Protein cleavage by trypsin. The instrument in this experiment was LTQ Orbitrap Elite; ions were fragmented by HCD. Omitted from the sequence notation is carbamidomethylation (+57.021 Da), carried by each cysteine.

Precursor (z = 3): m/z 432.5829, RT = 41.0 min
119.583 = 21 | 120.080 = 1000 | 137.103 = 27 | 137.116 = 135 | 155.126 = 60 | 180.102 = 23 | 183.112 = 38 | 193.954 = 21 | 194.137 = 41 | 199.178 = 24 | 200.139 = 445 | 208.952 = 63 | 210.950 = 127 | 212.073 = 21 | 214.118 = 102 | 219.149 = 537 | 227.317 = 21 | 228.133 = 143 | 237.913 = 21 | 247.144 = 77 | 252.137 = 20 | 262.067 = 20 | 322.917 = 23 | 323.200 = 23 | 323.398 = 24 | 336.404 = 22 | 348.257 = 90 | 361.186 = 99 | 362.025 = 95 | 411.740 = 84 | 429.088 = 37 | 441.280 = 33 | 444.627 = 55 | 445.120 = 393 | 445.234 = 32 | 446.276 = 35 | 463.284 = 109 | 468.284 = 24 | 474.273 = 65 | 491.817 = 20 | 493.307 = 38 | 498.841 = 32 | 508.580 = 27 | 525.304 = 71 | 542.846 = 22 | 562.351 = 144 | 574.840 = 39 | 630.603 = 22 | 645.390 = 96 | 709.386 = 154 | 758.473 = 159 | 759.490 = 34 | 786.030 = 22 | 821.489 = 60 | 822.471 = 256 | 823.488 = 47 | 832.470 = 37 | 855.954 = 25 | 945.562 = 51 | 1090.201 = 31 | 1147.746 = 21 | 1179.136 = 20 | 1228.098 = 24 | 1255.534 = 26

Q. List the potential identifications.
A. FVNILM(ox)VDGK(+8)K(+8)
Chance of being right: 99%

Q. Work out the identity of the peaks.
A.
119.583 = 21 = unknown | 120.080 = 1000 = imm(F) | 137.103 = 27 = unknown | 137.116 = 135 = y1-H2O | 155.126 = 60 = y1 | 180.102 = 23 = unknown | 183.112 = 38 = unknown | 193.954 = 21 = unknown | 194.137 = 41 = int. GK(+8) | 199.178 = 24 = unknown | 200.139 = 445 = int. NI-CO | 208.952 = 63 = unknown | 210.950 = 127 = unknown | 212.073 = 21 = unknown | 214.118 = 102 = int. VN | 219.149 = 537 = a2 | 227.317 = 21 = unknown | 228.133 = 143 = int. NI | 237.913 = 21 = unknown | 247.144 = 77 = b2 | 252.137 = 20 = unknown | 262.067 = 20 = unknown | 322.917 = 23 = unknown | 323.200 = 23 = unknown | 323.398 = 24 = unknown | 336.404 = 22 = unknown | 348.257 = 90 = y3 | 361.186 = 99 = b3 | 362.025 = 95 = unknown | 411.740 = 84 = y7++ | 429.088 = 37 = unknown | 441.280 = 33 = unknown | 444.627 = 55 = unknown | 445.120 = 393 = unknown | 445.234 = 32 = unknown | 446.276 = 35 = a4 | 463.284 = 109 = y4 | 468.284 = 24 = y8++ | 474.273 = 65 = b4 | 491.817 = 20 = unknown | 493.307 = 38 = y9-CH4SO++ | 498.841 = 32 = unknown | 508.580 = 27 = unknown | 525.304 = 71 = y9++ | 542.846 = 22 = unknown | 562.351 = 144 = y5 | 574.840 = 39 = y10++ | 630.603 = 22 = unknown | 645.390 = 96 = y6-CH4SO | 709.386 = 154 = y6 | 758.473 = 159 = y7-CH4SO | 759.490 = 34 = unknown | 786.030 = 22 = unknown | 821.489 = 60 = unknown | 822.471 = 256 = y7 | 823.488 = 47 = unknown | 832.470 = 37 = unknown | 855.954 = 25 = unknown | 945.562 = 51 = unknown | 1090.201 = 31 = unknown | 1147.746 = 21 = unknown | 1179.136 = 20 = unknown | 1228.098 = 24 = unknown | 1255.534 = 26 = unknown

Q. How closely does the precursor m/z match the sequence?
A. Calc. m/z 432.5836, error -1.6 ppm.

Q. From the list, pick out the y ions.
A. y1, y3, y4, y5, y6, y7, y8, y9 and y10.

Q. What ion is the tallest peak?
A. The peak at m/z 120.080 is imm(F): the immonium ion of phenylalanine.